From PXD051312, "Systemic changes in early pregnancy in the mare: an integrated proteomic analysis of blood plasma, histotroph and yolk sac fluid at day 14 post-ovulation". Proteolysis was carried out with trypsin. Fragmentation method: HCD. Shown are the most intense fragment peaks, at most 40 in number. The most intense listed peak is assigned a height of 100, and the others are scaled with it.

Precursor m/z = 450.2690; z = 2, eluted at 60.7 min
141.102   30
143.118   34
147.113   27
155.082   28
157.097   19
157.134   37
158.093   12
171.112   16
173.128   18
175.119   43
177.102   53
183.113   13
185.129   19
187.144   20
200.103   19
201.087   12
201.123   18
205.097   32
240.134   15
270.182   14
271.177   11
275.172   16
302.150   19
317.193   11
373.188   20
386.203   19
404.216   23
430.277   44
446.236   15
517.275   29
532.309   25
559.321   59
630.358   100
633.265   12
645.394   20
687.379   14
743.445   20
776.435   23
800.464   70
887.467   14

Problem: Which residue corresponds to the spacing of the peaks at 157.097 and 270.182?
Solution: A residue mass of 113.084, that of leucine or isoleucine (L/I), matches the observed gap of 113.085.

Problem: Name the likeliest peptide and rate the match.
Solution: VGLAEAARL
Match confidence: 99%
Next best: none in contention

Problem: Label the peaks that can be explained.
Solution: 157.097 [b2], 270.182 [b3], 271.177 [y2-NH3], 430.277 [y4], 559.321 [y5], 630.358 [y6], 743.445 [y7], 800.464 [y8]
Another precursor seems to contribute: APGFAQMLKEGAK (3+, m/z 449.91): 147.113 [y1], 275.172 [y3], 373.188 [b4], 404.216 [y4], 532.309 [y5], 645.394 [y6], 776.435 [y7]